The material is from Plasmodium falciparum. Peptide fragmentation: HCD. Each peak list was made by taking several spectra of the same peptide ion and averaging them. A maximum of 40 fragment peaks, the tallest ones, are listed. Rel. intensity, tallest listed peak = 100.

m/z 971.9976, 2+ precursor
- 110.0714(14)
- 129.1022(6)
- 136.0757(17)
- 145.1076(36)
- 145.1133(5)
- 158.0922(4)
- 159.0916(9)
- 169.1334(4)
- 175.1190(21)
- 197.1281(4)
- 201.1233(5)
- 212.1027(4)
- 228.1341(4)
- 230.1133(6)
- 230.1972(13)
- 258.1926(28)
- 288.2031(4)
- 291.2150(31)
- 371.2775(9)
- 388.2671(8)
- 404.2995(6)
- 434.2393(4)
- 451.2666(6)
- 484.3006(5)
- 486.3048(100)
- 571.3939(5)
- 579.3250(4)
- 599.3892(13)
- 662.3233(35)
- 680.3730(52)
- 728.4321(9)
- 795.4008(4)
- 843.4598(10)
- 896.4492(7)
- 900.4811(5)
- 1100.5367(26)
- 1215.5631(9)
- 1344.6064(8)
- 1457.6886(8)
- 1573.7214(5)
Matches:
* [+144.1021]-LIDLEDGFTDTQYIR, probability 0.99
Bond coverage: 14 of 14 | Order not fixed by the main ion series: none
Annotated peaks: 136.0757 = Imm-Y, 145.1076 = cleaved tag, 158.0922 = y(1)-NH3, 175.1190 = y(1), 212.1027 = int. TQ-H2O, 230.1133 = int. TQ, 230.1972 = a(1), 258.1926 = b(1), 288.2031 = y(2), 371.2775 = b(2), 434.2393 = y(3)-NH3, 451.2666 = y(3), 486.3048 = b(3), 571.3939 = a(4), 579.3250 = y(4), 599.3892 = b(4), 680.3730 = y(5), 728.4321 = b(5), 795.4008 = y(6), 843.4598 = b(6), 896.4492 = y(7), 900.4811 = b(7), 1100.5367 = y(9), 1215.5631 = y(10), 1344.6064 = y(11), 1457.6886 = y(12)